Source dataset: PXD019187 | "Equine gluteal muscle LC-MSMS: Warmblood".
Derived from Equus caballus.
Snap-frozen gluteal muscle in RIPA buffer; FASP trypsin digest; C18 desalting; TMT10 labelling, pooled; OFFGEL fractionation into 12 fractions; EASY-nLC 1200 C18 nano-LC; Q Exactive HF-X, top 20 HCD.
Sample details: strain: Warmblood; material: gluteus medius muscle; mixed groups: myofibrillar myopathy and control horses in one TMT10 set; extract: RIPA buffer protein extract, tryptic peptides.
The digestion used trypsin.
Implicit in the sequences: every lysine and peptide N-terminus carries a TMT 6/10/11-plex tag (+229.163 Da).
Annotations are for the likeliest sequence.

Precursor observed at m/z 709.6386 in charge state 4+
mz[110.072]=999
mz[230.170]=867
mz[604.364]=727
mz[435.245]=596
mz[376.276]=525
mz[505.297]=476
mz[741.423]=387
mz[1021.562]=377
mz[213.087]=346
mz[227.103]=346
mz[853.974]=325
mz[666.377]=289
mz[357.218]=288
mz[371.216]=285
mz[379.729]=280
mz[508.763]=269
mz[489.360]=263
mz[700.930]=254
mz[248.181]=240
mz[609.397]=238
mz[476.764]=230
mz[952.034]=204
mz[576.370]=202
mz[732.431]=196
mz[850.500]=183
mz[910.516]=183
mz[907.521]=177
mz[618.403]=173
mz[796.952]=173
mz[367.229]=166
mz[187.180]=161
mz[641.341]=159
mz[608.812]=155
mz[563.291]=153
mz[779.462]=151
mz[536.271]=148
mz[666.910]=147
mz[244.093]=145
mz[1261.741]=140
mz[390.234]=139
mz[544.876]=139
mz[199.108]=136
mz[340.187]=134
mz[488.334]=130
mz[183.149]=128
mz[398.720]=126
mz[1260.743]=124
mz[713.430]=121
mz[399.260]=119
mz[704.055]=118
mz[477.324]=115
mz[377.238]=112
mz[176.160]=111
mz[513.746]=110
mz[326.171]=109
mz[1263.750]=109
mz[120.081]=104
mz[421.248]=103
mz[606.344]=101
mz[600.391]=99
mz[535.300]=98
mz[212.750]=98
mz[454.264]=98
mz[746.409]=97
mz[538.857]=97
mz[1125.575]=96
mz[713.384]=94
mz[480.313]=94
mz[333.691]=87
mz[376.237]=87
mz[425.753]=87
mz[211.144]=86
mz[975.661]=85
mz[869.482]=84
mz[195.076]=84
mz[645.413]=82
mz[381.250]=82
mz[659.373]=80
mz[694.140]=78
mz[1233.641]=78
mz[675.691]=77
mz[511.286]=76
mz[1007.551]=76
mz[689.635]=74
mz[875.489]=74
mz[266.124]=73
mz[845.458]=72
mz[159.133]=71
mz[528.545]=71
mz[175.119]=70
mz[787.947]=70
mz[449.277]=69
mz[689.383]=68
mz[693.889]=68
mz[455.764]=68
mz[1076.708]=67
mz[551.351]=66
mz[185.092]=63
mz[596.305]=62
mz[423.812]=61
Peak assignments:
ion	m/z
Imm-H	110.072
Imm-F	120.081
tag ion	230.170
int. NE	244.093
int. HQ	266.124
b(4)++	371.216
y(1)	376.276
b(1)	377.238
b(5)++	435.245
y(4)++	488.334
y(2)	489.360
b(2)	505.297
b(6)++	508.763
y(5)++	544.876
a(3)	576.370
y(3)-H2O	600.391
b(3)	604.364
y(6)++	609.397
y(3)	618.403
y(7)++	666.910
a(4)	713.430
y(8)++	732.431
b(4)	741.423
y(9)-H2O++	787.947
y(9)++	796.952
y(10)-NH3++	845.458
y(10)++	853.974
b(5)	869.482
y(11)++	910.516
y(4)	975.661
ID: FQVHQM(+15.99)LNEMDELKELK, firm
Chemical formula: C117[13C]12H210N27[15N]3O36S2
Monoisotopic mass: 2834.5279 Da
Matched intensity: 48%
Cleavages seen: 16 of 16
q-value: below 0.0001
Taxon: Equus caballus